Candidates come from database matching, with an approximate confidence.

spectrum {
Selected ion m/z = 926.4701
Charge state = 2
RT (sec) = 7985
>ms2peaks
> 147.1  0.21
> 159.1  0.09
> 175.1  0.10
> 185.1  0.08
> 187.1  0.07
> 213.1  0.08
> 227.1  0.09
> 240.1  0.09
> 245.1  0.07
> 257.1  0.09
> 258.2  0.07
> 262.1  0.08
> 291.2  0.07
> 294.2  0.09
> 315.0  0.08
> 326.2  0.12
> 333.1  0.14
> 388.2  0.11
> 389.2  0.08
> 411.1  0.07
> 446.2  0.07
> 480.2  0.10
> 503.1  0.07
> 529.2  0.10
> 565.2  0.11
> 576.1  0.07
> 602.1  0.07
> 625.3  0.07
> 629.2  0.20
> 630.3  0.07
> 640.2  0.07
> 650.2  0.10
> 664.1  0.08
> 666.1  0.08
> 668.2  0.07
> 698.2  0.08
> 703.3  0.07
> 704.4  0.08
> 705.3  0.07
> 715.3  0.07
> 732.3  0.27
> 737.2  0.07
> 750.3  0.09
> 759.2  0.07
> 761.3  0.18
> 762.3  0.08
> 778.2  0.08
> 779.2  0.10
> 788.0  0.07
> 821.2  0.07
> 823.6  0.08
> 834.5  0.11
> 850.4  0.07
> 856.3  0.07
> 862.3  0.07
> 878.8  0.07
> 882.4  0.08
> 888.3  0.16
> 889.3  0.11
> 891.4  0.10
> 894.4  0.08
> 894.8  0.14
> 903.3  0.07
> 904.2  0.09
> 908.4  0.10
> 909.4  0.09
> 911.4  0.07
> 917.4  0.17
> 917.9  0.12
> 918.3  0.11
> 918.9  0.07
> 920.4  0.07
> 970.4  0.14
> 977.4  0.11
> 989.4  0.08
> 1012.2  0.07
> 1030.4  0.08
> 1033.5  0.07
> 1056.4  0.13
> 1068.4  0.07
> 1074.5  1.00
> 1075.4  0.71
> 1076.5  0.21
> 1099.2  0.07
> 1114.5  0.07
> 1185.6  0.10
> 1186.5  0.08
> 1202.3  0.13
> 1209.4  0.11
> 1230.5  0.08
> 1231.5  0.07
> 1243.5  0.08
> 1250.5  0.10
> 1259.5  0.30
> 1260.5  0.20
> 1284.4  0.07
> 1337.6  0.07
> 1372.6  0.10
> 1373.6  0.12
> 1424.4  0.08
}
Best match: FANM[+15.9949]LGQPGSTPLDLFK
Match confidence: 0.98
Other contenders: nothing close
Molecular formula: C84H130N20O25S
Bond coverage: 10 of 16
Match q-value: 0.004
Species: Mus musculus
Matched peaks:
  147.1 y1
  294.2 y2
  315.0 b3-H2O
  333.1 b3
  480.2 b4
  565.2 a5
  576.1 b5-NH3
  650.2 b6
  715.3 y6-NH3
  732.3 y6
  750.3 a7
  761.3 b7-NH3
  762.3 b7-NH3 M+1
  778.2 b7
  903.3 y8-NH3
  917.4 prec-H2O^2+
  920.4 y8
  977.4 y9
  1056.4 y10-H2O
  1074.5 y10
  1075.4 y10 M+1
  1185.6 y11-NH3
  1186.5 y11-NH3 M+1
  1202.3 y11
  1259.5 y12
  1260.5 y12 M+1
  1372.6 y13

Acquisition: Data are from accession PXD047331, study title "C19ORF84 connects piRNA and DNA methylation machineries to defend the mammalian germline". Species sampled: Mus musculus. The proteins underwent trypsin digestion. These are HCD spectra acquired on Orbitrap Fusion Lumos. Fragment masses are of low resolution, good to about 0.5 m/z.